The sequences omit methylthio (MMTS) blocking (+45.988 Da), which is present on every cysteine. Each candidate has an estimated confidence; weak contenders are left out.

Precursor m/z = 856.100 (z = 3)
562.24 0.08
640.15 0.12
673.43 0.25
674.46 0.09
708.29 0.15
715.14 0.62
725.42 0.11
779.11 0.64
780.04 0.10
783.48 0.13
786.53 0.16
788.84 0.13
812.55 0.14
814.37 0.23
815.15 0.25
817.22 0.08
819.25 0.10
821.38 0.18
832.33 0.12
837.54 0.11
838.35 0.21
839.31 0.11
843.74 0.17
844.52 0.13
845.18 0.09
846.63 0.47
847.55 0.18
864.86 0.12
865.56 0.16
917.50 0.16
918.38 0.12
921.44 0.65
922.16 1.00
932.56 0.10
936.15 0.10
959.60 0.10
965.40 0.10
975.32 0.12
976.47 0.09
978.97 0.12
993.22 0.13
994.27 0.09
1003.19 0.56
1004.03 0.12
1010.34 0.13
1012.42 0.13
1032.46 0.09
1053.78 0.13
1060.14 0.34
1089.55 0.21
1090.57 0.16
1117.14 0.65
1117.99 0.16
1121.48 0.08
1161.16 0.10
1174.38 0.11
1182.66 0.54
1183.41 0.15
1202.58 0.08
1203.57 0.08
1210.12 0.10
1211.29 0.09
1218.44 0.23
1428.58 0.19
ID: MAMNNYITAKPELGDMIDNLLAK, highly likely, 90%
Molecular formula: C111H184N28O35S3
Monoisotopic mass: 2565.2641 Da
Matched intensity: 49%
Cleavages seen: 15 of 22
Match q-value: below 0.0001
Protein: Uncharacterized protein (BEMITA_LOCUS6250, A0A9P0A9R8)
Protein positions: 50-72
Organism: Bemisia tabaci
Precursor neutral mass: 2565.278 Da
Ion assignments: b5 at 562.24; y6 at 673.43; y6 isotope at 674.46; y13++ at 715.14; y14++ at 779.11; y7 at 786.53; y15++ at 814.37; b7 at 838.35; b7 isotope at 839.31; y16++ at 864.86; y8 at 917.50; y8 isotope at 918.38; y17++ at 921.44; y18++ at 1003.19; b9 at 1010.34; y9 at 1032.46; y19++ at 1060.14; y10 at 1089.55; y10 isotope at 1090.57; y20++ at 1117.14; b10-NH3 at 1121.48; y21++ at 1182.66; y11 at 1202.58

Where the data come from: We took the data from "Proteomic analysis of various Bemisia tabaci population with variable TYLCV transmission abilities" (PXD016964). Taxonomy: Bemisia tabaci. Sample details: material: whole adult insects; medium: cotton seedlings. Enzyme used for proteolysis: trypsin. Acquisition instrument: LTQ Orbitrap Velos. Fragment tolerance: 0.5 m/z.